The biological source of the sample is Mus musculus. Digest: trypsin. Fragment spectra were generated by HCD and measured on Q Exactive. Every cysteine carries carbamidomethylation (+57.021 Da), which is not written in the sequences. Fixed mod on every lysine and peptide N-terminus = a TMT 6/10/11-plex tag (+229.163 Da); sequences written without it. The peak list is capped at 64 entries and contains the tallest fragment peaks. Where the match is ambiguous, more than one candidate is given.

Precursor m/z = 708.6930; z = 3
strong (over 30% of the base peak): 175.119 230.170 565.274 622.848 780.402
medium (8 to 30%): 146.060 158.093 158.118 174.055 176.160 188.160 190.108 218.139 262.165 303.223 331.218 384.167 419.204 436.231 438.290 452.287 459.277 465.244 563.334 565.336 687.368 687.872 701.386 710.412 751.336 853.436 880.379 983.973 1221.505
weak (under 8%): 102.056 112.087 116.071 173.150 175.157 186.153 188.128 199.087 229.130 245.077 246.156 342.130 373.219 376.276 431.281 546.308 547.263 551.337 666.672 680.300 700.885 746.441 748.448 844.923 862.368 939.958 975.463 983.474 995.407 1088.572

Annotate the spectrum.
175.119 y1
246.156 y2
436.231 y3
565.274 y4
680.300 y5
751.336 y6
880.379 y7
995.407 y8
1221.505 y10
331.218 b1
459.277 b2
546.308 b3
452.287 b4²⁺
565.336 b6²⁺
622.848 b7²⁺
687.368 b8²⁺
780.402 b10²⁺
844.923 b11²⁺
939.958 b12²⁺
158.093 y1-NH3
229.130 y2-NH3
419.204 y3-NH3
547.263 y4-H2O
862.368 y7-H2O
303.223 a1
431.281 a2
245.077 internal ED
342.130 internal PED
102.056 immonium E
112.087 immonium R-NH3
230.170 cleaved tag
687.872 b8²⁺+i

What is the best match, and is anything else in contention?
TQSKPEDEADEW[Trp->Kynurenin]AR [high, 90%]

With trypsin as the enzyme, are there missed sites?
No.

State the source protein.
LIM domain-binding protein 3 (Ldb3, Q9JKS4), residues 249 to 262.

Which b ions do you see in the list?
b1, b2, b3, b4, b6, b7, b8, b10, b11 and b12.